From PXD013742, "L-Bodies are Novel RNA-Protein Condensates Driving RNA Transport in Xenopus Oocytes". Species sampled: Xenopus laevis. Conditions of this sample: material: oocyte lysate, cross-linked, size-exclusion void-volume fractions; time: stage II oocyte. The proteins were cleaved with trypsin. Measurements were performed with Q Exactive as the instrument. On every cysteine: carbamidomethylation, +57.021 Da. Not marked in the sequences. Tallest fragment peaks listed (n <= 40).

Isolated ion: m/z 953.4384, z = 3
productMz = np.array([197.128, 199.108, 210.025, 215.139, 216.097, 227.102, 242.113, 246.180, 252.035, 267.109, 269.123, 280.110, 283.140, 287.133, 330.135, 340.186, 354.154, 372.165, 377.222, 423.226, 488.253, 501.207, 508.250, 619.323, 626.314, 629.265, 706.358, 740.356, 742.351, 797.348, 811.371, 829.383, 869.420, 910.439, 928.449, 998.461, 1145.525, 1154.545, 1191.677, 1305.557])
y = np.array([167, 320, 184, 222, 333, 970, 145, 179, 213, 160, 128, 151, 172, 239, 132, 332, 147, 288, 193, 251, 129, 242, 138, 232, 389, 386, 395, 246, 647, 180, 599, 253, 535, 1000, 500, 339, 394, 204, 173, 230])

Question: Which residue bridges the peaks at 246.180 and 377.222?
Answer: The gap is 131.042, which matches methionine (M), residue mass 131.040.

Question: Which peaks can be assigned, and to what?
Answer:
ion	m/z
y2	246.180
y3	377.222
y5	619.323
y6	706.358
y7	869.420
y8	998.461
y9	1145.525
y10	1305.557
b3	372.165
b4	501.207
b5	629.265
b6	742.351
b7	829.383
b8	928.449
b10	1154.545
y4-NH3	488.253
b3-H2O	354.154
b7-H2O	811.371
b8-H2O	910.439
VP internal	197.128
PE-CO internal	199.108
IT internal	215.139
TN internal	216.097
PE internal	227.102
HE internal	267.109
TNA-H2O internal	269.123
TNA internal	287.133
PEI internal	340.186
HEQL internal	508.250
PEITNA internal	626.314

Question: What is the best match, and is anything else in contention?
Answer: AYHEQLSVPEITNACFEYSNQMVK (confident, 99%)

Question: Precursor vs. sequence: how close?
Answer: theoretical_mz=953.4423; error=-4.1 ppm.

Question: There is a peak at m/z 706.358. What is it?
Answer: That peak, m/z 706.358, is y6: the last 6 residues (SNQMVK), charge 1+.

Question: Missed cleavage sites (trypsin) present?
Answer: Missed cleavages: none.

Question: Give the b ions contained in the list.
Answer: b3, b4, b5, b6, b7, b8 and b10.